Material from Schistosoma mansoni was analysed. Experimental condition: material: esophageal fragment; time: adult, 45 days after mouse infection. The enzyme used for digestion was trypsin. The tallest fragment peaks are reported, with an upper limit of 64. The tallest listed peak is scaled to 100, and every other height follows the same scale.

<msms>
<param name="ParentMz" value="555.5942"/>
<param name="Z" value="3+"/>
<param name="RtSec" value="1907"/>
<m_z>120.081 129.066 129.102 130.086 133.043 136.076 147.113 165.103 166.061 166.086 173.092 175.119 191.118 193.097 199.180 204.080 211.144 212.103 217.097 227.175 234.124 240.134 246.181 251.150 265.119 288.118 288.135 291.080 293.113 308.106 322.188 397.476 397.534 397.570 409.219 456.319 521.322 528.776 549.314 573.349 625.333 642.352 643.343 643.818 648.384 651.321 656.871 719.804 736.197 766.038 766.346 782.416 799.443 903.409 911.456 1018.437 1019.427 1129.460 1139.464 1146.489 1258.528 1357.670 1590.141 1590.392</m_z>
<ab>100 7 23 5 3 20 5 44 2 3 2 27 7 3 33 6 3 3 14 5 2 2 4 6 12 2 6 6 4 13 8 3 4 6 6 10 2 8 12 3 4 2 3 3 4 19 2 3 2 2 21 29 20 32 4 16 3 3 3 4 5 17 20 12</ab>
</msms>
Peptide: IIYEQDHDNQSFR (99%)
Chemical formula: C72H105N21O25
Share of listed intensity explained: 47%
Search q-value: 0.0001
Protein match: PH domain-containing protein (A0A5K4FD33)
Observed mass: 1663.761 Da
Residues whose order the peaks leave open: Y3-E4, N9-Q10
Fragment assignments: 120.081 [Imm-F]; 199.180 [a2]; 903.409 [y7]; 175.119 [y1]; 766.346 [y6]; 136.076 [Imm-Y]; 651.321 [y5]; 1018.437 [y8]; 265.119 [internal-YE-CO]; 322.188 [y2]; 409.219 [y3]; 227.175 [b2]; 1146.489 [y9]; 293.113 [internal-YE]; 1129.460 [y9-NH3]; 719.804 [y11^2]